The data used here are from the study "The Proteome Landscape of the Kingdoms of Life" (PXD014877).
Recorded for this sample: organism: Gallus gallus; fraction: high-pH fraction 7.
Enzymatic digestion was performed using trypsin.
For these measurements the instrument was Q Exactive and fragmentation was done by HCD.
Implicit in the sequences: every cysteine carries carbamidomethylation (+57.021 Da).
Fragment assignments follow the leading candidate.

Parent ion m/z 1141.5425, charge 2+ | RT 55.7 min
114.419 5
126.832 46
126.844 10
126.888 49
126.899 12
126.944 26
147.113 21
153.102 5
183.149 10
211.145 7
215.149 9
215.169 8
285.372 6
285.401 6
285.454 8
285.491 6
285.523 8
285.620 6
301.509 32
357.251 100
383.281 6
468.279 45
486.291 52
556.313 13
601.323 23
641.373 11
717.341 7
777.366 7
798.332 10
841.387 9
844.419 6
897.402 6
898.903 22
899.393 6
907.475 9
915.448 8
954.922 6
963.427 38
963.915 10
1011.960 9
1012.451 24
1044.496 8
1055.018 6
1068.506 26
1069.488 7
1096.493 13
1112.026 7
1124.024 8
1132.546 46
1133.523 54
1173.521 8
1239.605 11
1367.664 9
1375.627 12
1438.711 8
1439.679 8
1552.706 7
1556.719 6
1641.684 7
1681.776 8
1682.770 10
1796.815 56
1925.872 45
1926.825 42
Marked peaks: 147.113 y1 +K | 357.251 y3 +PI | 486.291 y4 +E | 601.323 y5 +D | 844.419 y7 +NE | 915.448 y8 +A | 1044.496 y9 +E | 1173.521 y10 +E | 1375.627 y12 +TT | 383.281 b3 +LIR | 641.373 b5 +EE | 907.475 b7 +HE | 1367.664 b11 | 1438.711 b12 +A | 1552.706 b13 +N | 1681.776 b14 +E | 841.387 b14^2 | 1796.815 b15 +D | 898.903 b15^2 | 1925.872 b16 +E | 963.427 b16^2 | 1011.960 b17^2 +P | 1068.506 b18^2 +I | 468.279 y4-H2O | 954.922 b16-NH3^2 | 1132.546 parent-H2O^2 | 183.149 internal PI-CO | 211.145 internal PI | 1682.770 b14 isotope
Shortlist:
- LIREEHETTEEANEDEPIK (prob. 0.99)
Chemical formula: C95H152N26O39; Calculated monoisotopic mass: 2281.0710 Da; Precursor mass error: -0.2 ppm; Explained intensity: 56%; Cleavages seen: 13 of 18; Source protein: Transcription elongation regulator 1 (TCERG1, A0A8V0YLI3); Observed mass: 2281.070 Da; Residues whose order the peaks leave open: L1-R3, H6-E7